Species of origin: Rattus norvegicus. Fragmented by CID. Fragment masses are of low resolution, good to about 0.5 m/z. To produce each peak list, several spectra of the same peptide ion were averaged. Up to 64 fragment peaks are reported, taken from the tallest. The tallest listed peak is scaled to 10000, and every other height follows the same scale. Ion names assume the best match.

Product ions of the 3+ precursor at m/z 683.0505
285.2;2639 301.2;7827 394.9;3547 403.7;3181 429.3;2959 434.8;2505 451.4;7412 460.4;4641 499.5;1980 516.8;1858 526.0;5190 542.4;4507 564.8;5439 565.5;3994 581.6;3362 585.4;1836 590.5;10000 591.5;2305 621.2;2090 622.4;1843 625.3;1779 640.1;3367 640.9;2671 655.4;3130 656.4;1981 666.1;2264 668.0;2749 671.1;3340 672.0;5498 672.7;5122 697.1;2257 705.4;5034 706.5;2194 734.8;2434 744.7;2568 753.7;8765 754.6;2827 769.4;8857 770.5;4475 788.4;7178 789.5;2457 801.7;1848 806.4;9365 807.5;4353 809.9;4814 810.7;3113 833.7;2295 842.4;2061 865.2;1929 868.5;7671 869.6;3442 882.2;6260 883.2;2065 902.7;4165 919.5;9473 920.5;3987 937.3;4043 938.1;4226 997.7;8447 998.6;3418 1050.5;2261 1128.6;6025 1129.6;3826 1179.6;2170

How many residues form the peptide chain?
Residues: 18.

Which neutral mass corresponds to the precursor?
The neutral mass is 2046.130 Da, from (m/z − 1.00728) × 3.

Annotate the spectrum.
301.2,y3+ +GPK
429.3,y4+ +K
542.4,y5+ +L
655.4,y6+ +L
769.4,y7+ +N
868.5,y8+ +V
434.8,y8++
997.7,y9+ +E
499.5,y9++
1128.6,y10+ +M
564.8,y10++
621.2,y11++ +I
672.0,y12++ +T
833.7,y15++ +PPE
882.2,y16++ +P
285.2,b2+ +RQ
705.4,b6+
806.4,b7+ +T
403.7,b7++
919.5,b8+ +I
460.4,b8++
1050.5,b9+ +M
526.0,b9++
1179.6,b10+ +E
590.5,b10++
640.1,b11++ +V
697.1,b12++ +N
753.7,b13++ +L
809.9,b14++ +L
902.7,b16++ +KG
788.4,b7-H2O+
516.8,b9-H2O++
865.2,b15-H2O++
706.5,b6+ M+1
770.5,y7+ M+1
789.5,b7-H2O+ M+1
807.5,b7+ M+1
869.6,y8+ M+1
920.5,b8+ M+1
998.6,y9+ M+1
1129.6,y10+ M+1

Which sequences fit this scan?
RQPPPETIMEVNLLKGPK [99%]